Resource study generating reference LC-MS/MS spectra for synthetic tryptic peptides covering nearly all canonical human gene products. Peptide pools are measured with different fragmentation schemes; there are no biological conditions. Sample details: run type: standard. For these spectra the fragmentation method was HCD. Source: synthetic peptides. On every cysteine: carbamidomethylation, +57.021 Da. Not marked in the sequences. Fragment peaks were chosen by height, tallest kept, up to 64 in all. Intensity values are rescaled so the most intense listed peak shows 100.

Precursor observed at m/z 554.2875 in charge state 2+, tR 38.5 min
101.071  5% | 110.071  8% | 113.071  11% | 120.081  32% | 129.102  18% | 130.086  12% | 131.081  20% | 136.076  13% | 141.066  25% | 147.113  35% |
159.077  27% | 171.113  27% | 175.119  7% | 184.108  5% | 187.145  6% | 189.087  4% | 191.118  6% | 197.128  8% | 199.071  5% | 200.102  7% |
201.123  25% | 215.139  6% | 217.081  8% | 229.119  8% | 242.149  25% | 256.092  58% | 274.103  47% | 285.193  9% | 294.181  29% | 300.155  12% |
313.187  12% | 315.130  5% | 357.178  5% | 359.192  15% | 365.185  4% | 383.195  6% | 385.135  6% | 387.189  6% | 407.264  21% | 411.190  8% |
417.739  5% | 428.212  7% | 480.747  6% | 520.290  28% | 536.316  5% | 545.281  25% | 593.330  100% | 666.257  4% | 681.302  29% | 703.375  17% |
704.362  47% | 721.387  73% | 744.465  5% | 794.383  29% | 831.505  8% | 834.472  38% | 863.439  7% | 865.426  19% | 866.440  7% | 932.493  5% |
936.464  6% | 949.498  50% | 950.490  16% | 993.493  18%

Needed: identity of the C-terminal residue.
K, lysine.

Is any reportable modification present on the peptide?
The answer is no.

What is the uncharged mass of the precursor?
The m/z less the proton mass (1.00728), all multiplied by 2, is 1106.560 Da.

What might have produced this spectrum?
GTDLQGELFK (secure, 99%)

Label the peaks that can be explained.
imm. Q (101.07), imm. F (120.08), y1-H2O (129.10), y1-NH3 (130.09), a2 (131.08), b2-H2O (141.07), y1 (147.11), b2 (159.08), internal TD-CO (189.09), internal TD-H2O (199.07), internal DL-CO (201.12), internal TD (217.08), internal DL (229.12), internal LQ (242.15), b3-H2O (256.09), b3 (274.10), y2 (294.18), internal GEL (300.16), internal QGE (315.13), internal DLQ (357.18), a4 (359.19), b4 (387.19), y3 (407.26), y7²⁺ (417.74), internal LQGE (428.21), prec-H2O²⁺ (545.28), y5 (593.33), y6-H2O (703.38), y6-NH3 (704.36), y6 (721.39), y7 (834.47), y8 (949.50)

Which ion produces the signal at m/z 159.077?
The annotation at m/z 159.077 is b2, which stands for the first 2 residues (GT), charge 1+.